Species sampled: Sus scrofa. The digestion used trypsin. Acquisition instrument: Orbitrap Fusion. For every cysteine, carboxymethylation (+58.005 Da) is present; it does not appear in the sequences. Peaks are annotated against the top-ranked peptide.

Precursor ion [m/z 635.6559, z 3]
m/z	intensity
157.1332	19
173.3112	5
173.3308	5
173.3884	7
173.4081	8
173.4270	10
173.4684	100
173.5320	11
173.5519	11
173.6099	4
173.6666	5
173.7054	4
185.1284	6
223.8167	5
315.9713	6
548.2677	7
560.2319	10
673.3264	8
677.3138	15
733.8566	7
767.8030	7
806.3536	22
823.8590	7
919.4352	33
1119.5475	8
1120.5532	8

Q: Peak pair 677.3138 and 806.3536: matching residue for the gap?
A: The separation is 129.0398, consistent with glutamate (E) at residue mass 129.0426.

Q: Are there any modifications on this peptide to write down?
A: None to report.

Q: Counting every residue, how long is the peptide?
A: A total of 17 residues.

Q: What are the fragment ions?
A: 548.27 y5; 677.31 y6 +E; 806.35 y7 +E; 919.44 y8 +I; 1119.55 y10 +SI; 185.13 b2 +AI; 560.23 b5 +VDC; 673.33 b6 +I; 157.13 a2; 1120.55 y10 M+1

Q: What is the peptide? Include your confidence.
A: AIVDCIISIIEENAESK, 99%

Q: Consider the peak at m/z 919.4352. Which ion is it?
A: The ion at m/z 919.4352 is y8, corresponding to the last 8 residues (IEENAESK), charge 1+.

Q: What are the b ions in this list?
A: b2, b5 and b6.